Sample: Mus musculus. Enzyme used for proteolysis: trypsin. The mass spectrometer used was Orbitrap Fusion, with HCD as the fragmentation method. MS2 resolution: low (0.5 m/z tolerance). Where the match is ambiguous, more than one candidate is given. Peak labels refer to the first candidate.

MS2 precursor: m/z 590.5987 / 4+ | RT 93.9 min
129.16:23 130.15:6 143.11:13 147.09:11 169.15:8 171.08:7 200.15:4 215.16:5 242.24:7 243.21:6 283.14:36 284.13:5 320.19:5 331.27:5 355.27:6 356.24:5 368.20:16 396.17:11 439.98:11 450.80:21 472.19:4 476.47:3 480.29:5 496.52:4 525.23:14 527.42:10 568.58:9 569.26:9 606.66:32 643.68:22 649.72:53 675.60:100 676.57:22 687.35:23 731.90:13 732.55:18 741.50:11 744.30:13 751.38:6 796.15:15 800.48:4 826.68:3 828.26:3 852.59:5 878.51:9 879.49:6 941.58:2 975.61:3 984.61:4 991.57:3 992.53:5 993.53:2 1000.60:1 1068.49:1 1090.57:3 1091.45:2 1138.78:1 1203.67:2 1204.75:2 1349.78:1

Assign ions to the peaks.
y1 = 147.09 | y3 = 331.27 | y5 = 527.42 | y8 = 878.51 | y8++ = 439.98 | y9 = 991.57 | y9++ = 496.52 | y10 = 1138.78 | y12 = 1349.78 | y12++ = 675.60 | y12+++ = 450.80 | y13++ = 731.90 | y14++ = 796.15 | y15++ = 852.59 | y16+++ = 606.66 | y17+++ = 649.72 | y18+++ = 687.35 | y20+++ = 744.30 | y1-H2O = 129.16 | y2-H2O = 242.24 | b2-H2O = 169.15 | b3-H2O = 283.14 | b4-H2O = 396.17 | b7-H2O = 751.38 | b9-H2O = 992.53 | b10-NH3 = 1090.57 | b11-H2O = 1203.67 | b5-H2O or y14-H2O+++ = 525.23 | y7 or b13++ = 741.50 | b10-NH3 13C = 1091.45

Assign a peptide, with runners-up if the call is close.
EGNLELLKIPNFLHLTPVAIK, 0.99

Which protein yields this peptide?
Small ribosomal subunit protein mS35 (Mrps35, Q8BJZ4), residues 97 to 117.

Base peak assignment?
mz=675.60; ion=y12++; description=the last 12 residues (PNFLHLTPVAIK), charge 2+